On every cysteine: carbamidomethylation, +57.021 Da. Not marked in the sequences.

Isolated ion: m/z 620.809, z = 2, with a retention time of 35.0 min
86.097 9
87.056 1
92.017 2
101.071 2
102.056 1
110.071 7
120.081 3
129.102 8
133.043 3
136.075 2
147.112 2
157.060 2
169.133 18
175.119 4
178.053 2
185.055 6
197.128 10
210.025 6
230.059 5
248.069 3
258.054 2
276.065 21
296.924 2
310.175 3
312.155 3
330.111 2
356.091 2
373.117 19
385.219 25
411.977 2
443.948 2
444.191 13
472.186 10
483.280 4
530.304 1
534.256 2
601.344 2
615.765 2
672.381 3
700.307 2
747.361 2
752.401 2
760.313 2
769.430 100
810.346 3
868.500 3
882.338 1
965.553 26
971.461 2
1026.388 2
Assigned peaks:
175.119: y_1
530.304: y_5
601.344: y_6
672.381: y_7
769.430: y_8
385.219: y_8++
868.500: y_9
965.553: y_10
483.280: y_10++
276.065: b_2
373.117: b_3
472.186: b_4
752.401: y_8-NH3
258.054: b_2-H2O
133.043: a_1
248.069: a_2
444.191: a_4
169.133: int. PV-CO
197.128: int. PV
312.155: int. DPV
86.097: immonium L/I
87.056: immonium N
Proposed peptide: CDPVPAANGAIR
Est. probability: 99%
Modified residues: only the fixed ones
Formula: C51H85N17O17S
Calculated mass: 1239.6030 Da
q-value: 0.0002
Protein: E3 ubiquitin-protein ligase TRIM33 (TRIM33, Q9UPN9)
Protein positions: 447-458
Organism: Homo sapiens

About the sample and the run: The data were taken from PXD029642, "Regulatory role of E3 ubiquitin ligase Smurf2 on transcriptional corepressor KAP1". Source species: Homo sapiens. Conditions of this sample: strain: HEK293T; material: cells; genotype: FLAG-KAP1 overexpression. Digest: trypsin. Instrument used: Q Exactive. Fragmentation used: HCD.